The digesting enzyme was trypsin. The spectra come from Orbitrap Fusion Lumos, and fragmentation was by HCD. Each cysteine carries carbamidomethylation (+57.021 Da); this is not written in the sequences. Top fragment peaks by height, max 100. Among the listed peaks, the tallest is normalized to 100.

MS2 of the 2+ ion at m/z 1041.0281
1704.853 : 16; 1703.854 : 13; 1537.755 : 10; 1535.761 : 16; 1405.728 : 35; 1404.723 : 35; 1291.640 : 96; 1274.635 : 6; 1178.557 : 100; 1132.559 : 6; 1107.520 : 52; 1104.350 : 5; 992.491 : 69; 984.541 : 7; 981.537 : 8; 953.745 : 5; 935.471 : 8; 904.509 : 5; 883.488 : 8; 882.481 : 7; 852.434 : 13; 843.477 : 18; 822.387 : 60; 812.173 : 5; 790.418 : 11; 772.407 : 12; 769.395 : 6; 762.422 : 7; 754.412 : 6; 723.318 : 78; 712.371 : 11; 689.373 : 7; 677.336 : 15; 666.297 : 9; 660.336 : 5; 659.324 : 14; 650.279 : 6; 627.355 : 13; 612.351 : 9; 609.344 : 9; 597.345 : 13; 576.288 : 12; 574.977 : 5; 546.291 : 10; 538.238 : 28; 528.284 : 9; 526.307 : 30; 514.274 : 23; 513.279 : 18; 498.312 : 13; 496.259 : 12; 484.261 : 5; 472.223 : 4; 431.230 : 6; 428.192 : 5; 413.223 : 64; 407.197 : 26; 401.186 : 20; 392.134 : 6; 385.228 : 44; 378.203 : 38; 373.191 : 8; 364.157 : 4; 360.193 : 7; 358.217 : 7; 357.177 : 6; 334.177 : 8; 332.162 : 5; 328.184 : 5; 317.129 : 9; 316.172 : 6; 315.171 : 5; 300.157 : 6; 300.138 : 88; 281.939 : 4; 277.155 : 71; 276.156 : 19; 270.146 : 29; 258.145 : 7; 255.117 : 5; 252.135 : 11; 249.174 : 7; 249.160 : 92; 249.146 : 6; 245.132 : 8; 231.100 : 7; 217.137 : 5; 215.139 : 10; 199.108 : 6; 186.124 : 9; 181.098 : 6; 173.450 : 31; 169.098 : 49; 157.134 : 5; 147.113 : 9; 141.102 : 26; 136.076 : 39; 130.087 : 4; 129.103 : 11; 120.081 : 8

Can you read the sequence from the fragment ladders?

Neutral mass 2080.042 Da (precursor m/z 1041.0281, 2+).

Here is the y series, read from the C-terminus and starting from water plus a proton (19.018):
y1 147.113: +128.095 = K
y2 276.156: +129.043 = E
y3 407.197: +131.041 = M
y4 538.238: +131.041 = M
y5 666.297: +128.059 = Q
y6 723.318: +57.021 = G
y7 822.387: +99.069 = V
y8 935.471: +113.084 = L/I
y9 992.491: +57.020 = G
y10 1107.520: +115.029 = D
y11 1178.557: +71.037 = A
y12 1291.640: +113.083 = L/I
y13 1404.723: +113.083 = L/I
y14 1535.761: +131.038 = M
y16 1703.854: +168.093 = perhaps A + P (order unknown)
Last y ion to whole peptide (MH+): 377.19 = a gap, not read here

b ladder, read from the N-terminal end, beginning with a proton (1.007):
b2 277.155: +276.148 = perhaps L/I + Y (order unknown)
b3 378.203: +101.048 = T
b5 546.291: +168.088 = perhaps A + P (order unknown)
b6 677.336: +131.045 = M
b7 790.418: +113.082 = L/I

Reading, N- to C-terminus: [276.148]T[168.088]MLLADGLVGQMMEK (unresolved stretches are given as masses). L is written for L/I.

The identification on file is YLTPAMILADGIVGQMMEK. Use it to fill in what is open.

Gap 276.148 -> YL (276.147)
Gap 168.088 -> PA (168.090)
The peptide's calculated mass is 2080.041 Da.

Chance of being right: 99%
Ions assigned:
y(1)-H2O	129.103
y(1)-NH3	130.087
immonium Y	136.076
internal PA-CO	141.102
y(1)	147.113
internal PA	169.098
internal TP-H2O	181.098
internal TP	199.108
internal LT	215.139
internal MI-CO	217.137
internal MI	245.132
a(2)	249.160
internal TPA-H2O	252.135
y(2)-H2O	258.145
internal TPA	270.146
y(2)	276.156
b(2)	277.155
internal PAM	300.138
internal LAD	300.157
internal AMI	316.172
internal GQM	317.129
internal LADG	357.177
internal MIL	358.217
b(3)-H2O	360.193
b(3)	378.203
internal MME	392.134
internal TPAM	401.186
y(3)	407.197
internal PAMI	413.223
internal PAMIL	526.307
b(5)-H2O	528.284
y(4)	538.238
b(5)	546.291
internal PAMILA	597.345
b(6)-H2O	659.324
y(5)	666.297
b(6)	677.336
y(6)	723.318
a(7)	762.422
b(7)-H2O	772.407
b(7)	790.418
y(7)	822.387
y(16)++	852.434
y(8)	935.471
y(9)	992.491
y(10)	1107.520
y(11)	1178.557
y(12)	1291.640
y(13)	1404.723
y(13) iso1	1405.728
y(14)	1535.761
y(16)	1703.854
y(16) iso1	1704.853